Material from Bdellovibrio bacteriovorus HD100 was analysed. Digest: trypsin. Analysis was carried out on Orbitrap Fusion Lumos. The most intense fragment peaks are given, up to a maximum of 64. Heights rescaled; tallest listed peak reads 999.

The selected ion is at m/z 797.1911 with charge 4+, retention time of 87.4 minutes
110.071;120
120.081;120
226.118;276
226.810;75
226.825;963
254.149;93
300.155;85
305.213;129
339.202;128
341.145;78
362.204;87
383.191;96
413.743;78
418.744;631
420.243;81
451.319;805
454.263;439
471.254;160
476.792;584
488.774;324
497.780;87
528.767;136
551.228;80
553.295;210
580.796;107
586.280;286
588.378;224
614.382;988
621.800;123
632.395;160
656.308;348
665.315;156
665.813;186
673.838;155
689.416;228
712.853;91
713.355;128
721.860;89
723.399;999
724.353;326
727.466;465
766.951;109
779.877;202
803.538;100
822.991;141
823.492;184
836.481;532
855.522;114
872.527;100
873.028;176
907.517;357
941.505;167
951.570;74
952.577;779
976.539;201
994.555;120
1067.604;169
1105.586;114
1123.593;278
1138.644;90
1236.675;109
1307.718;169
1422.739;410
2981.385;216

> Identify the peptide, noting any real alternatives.
  (tmtpro)-DLVGHDDDASLVLQEALTWPVK(tmtpro)R, probability 99%

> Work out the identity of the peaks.
803.538 y4; 822.991 y11^2+; 872.527 y12^2+; 420.243 b1; 632.395 b3; 689.416 b4; 413.743 b5^2+; 941.505 b6; 471.254 b6^2+; 528.767 b7^2+; 586.280 b8^2+; 621.800 b9^2+; 665.315 b10^2+; 721.860 b11^2+; 614.382 b3-18; 656.308 b10-18^2+; 712.853 b11-18^2+; 110.071 immonium H; 305.213 tag ion; 665.813 b10^2+ isotope; 713.355 b11-18^2+ isotope; 823.492 y11^2+ isotope; 873.028 y12^2+ isotope

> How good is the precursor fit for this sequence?
The calculated m/z equals 797.1917; accordingly, the error equals -0.8 ppm.

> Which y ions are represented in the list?
y4, y11 and y12.